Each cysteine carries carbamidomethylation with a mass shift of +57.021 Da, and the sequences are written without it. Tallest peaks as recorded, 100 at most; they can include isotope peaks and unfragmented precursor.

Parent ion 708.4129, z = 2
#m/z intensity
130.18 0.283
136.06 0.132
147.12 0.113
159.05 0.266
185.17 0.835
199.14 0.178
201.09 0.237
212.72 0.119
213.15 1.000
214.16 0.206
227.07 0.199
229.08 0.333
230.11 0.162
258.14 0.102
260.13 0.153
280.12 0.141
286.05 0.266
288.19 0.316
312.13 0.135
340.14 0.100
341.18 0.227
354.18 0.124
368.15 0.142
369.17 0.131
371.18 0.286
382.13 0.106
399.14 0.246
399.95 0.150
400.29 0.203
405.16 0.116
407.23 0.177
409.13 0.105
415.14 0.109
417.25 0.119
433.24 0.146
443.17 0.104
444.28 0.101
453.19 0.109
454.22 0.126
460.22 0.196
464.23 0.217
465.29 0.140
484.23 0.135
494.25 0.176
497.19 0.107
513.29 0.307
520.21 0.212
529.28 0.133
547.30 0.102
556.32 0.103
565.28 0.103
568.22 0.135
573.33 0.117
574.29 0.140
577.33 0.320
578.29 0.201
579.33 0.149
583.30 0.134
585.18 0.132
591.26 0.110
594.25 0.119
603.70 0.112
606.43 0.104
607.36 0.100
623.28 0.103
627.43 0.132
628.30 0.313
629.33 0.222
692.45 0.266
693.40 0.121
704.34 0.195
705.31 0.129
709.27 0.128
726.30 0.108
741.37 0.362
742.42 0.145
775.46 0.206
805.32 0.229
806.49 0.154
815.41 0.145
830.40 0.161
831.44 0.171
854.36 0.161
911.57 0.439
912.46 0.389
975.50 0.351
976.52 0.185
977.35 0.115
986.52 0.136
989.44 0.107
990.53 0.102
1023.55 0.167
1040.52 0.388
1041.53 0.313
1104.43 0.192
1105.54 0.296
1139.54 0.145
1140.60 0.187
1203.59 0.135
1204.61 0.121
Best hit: VLVEGLIDLGM[Oxidation]LK
Confidence: 99%
Modified residues: oxidation on M11; Error: +0.5 ppm; Bonds covered: 10 of 12; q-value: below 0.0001; Order taken from the database: V1-L2, G5-L6
Explained peaks: 147.12 = y1 | 260.13 = y2 | 407.23 = y3 | 464.23 = y4 | 577.33 = y5 | 692.45 = y6 | 805.32 = y7 | 975.50 = y9 | 1104.43 = y10 | 1203.59 = y11 | 213.15 = b2 | 312.13 = b3 | 185.17 = a2 | 693.40 = y6 iso1 | 806.49 = y7 iso1 | 976.52 = y9 iso1 | 1204.61 = y11 iso1

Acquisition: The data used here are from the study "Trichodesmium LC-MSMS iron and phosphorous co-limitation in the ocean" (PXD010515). Biological source: Trichodesmium erythraeum IMS101. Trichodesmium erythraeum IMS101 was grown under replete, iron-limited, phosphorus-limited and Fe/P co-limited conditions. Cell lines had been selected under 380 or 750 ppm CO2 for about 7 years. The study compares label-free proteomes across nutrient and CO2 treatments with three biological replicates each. Recorded for this sample: strain: IMS101. Proteins were cut into peptides with trypsin. What were the spectra measured on? Orbitrap Fusion. Low-resolution MS/MS; allow 0.5 m/z on fragment masses.